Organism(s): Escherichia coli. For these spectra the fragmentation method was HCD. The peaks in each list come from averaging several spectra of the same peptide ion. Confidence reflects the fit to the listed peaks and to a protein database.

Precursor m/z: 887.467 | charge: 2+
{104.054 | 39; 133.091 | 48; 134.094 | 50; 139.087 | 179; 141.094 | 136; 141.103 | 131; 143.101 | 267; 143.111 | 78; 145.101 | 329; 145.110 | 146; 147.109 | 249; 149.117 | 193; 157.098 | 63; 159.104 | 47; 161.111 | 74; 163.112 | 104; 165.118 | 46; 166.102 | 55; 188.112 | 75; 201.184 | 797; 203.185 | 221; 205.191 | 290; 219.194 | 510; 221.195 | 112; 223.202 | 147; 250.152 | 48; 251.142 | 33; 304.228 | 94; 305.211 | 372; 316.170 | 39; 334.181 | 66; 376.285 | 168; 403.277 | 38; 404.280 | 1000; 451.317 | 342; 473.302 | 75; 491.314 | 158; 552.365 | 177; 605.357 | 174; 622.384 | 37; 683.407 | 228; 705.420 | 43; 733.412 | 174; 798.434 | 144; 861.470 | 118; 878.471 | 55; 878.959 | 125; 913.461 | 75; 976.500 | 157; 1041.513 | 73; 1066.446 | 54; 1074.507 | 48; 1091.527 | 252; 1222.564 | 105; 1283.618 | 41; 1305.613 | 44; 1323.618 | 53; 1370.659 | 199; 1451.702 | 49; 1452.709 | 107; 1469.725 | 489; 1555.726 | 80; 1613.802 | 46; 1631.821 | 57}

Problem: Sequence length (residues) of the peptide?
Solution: Peptide length = 10 residues.

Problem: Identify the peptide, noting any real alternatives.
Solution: [+304.2054]-VSNQQDDMTK[+304.2054] - 0.99

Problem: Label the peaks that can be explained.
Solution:
| m/z | ion |
|---|---|
| 404.28 | b1 |
| 305.21 | intact tag |
| 451.32 | y1 |
| 1091.53 | b7 |
| 683.41 | y3 |
| 1370.66 | y9 |
| 552.37 | y2 |
| 605.36 | b3 |
| 733.41 | b4 |
| 376.29 | a1 |
| 491.31 | b2 |
| 976.50 | b6 |
| 798.43 | y4 |
| 878.96 | precursor-NH3^2 |
| 861.47 | b5 |
| 1222.56 | b8 |
| 473.30 | b2-H2O |
| 913.46 | y5 |
| 1041.51 | y6 |
| 878.47 | precursor-H2O^2 |
| 1323.62 | b9 |
| 1074.51 | b7-NH3 |
| 1305.61 | b9-H2O |
| 705.42 | a4 |
| 1283.62 | y8 |
| 104.05 | immonium M |

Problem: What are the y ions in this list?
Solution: y1, y2, y3, y4, y5, y6, y8 and y9.

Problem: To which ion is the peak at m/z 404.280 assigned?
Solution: Assignment for m/z 404.280: b1, i.e. the first residue (V), charge 1+.

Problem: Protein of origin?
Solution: Translation initiation factor IF-2 (infB, P0A705), residues 158 to 167.

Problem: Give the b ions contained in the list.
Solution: b1, b2, b3, b4, b5, b6, b7, b8 and b9.